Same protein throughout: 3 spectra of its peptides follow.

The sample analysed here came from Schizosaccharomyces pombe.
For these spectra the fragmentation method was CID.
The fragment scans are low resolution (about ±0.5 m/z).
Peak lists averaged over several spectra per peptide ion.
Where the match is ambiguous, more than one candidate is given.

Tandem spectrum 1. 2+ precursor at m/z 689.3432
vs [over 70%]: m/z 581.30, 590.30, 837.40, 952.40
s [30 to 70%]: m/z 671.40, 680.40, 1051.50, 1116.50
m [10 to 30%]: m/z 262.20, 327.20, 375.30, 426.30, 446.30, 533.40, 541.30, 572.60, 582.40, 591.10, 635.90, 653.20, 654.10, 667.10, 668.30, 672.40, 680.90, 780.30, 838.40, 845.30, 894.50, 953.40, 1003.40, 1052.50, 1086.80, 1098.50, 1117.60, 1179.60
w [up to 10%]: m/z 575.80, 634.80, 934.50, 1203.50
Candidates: {"VVQVDGSC[+57.0215]SALSR": "high, 99%"}
Interpreted peaks: 262.20 y2 | 327.20 b3 | 375.30 y3 | 426.30 b4 | 446.30 y4 | 533.40 y5 | 541.30 b5 | 581.30 b6-NH3 or y11-H2O++ | 590.30 y11++ | 680.40 precursor-H2O++ | 780.30 y7 | 837.40 y8 | 838.40 y8 iso1 | 845.30 b8 | 934.50 y9-H2O | 952.40 y9 | 953.40 y9 iso1 | 1003.40 b10 | 1051.50 y10 | 1052.50 y10 iso1 | 1098.50 b11-H2O | 1116.50 b11 | 1117.60 b11 iso1 | 1179.60 y11 | 1203.50 b12

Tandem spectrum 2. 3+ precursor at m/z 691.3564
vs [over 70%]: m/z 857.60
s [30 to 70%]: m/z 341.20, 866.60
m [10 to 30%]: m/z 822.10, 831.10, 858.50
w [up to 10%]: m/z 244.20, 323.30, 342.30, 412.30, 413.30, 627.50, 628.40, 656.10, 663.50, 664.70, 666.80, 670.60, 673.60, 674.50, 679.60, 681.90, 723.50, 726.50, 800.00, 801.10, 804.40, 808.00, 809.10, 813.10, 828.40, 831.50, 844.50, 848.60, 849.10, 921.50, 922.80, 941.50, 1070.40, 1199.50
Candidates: {"VLDQTAEALEEFVNTAPPK": "high, 99%"}
Interpreted peaks: 244.20 y2 | 323.30 y3-H2O | 341.20 y3 | 412.30 y4 | 627.50 y6 | 726.50 y7 | 822.10 b15-H2O++ | 828.40 b8 | 831.10 b15++ | 857.60 b16-H2O++ | 866.60 b16++ | 941.50 b9 | 1070.40 b10 | 1199.50 b11

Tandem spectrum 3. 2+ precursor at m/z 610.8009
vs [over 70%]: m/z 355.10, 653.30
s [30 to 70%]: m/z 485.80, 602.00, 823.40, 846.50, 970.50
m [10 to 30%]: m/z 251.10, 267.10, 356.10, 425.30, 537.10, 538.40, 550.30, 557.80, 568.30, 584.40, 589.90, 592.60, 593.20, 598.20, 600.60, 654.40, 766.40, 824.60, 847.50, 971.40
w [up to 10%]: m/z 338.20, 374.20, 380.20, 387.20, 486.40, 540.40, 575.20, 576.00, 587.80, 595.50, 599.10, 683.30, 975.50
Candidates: {"YSFGIDLSYR": "high, 99%"}
Interpreted peaks: 251.10 b2 | 338.20 y2 | 380.20 b3-H2O | 425.30 y3 | 485.80 y8++ | 538.40 y4 | 550.30 b5-H2O | 568.30 b5 | 602.00 precursor-H2O++ | 653.30 y5 | 654.40 y5 iso1 | 683.30 b6 | 766.40 y6 | 823.40 y7 | 824.60 y7 iso1 | 970.50 y8 | 971.40 y8 iso1

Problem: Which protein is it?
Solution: Phosphatidylethanolamine N-methyltransferase (cho2, O74787).

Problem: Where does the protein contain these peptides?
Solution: VLDQTAEALEEFVNTAPPK (636-654), YSFGIDLSYR (862-871), VVQVDGSCSALSR (872-884).

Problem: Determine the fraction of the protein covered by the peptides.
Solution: 5% of the protein: 42 of 905 residues.